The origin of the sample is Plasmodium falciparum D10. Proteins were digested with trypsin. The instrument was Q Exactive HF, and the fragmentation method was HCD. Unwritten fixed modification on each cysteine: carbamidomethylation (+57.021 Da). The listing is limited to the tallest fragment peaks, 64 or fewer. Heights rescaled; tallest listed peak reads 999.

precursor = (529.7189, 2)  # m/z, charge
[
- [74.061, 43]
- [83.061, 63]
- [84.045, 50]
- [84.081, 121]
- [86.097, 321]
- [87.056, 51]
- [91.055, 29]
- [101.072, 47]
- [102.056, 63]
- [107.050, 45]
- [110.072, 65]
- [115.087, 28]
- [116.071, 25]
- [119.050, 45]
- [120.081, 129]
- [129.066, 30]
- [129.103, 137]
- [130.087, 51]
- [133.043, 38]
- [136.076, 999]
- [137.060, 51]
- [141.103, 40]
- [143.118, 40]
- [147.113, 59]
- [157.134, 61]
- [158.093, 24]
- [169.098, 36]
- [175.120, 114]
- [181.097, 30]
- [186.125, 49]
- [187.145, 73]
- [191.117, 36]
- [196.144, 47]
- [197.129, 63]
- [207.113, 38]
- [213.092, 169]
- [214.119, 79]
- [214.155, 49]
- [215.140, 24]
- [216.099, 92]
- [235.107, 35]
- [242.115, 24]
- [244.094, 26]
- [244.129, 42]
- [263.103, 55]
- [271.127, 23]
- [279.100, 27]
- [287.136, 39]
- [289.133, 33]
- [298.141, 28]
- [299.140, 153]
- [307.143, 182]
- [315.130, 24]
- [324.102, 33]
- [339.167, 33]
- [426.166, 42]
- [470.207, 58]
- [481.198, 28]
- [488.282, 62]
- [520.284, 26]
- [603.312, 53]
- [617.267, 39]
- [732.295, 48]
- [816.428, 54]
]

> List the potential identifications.
YYDFYCK - confident

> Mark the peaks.
immonium Y (136.08), y2 (307.14), a2 (299.14), y1-H2O (129.10), immonium F (120.08), immonium K-NH3 (84.08), y1 (147.11), y3 (470.21), y1-NH3 (130.09), y5 (732.30), internal YDF (426.17), y4 (617.27), immonium C(cam) (133.04), y2-H2O (289.13)

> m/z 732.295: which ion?
The ion observed at m/z 732.295 is y5. It represents the last 5 residues (DFYCK), charge 1+.

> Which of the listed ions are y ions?
y1, y2, y3, y4 and y5.

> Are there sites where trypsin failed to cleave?
Zero missed sites.

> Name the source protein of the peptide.
CPSF (Cleavage and polyadenylation specific factor), subunit A, putative (PF3D7_0317700, O77380), residues 733 to 739.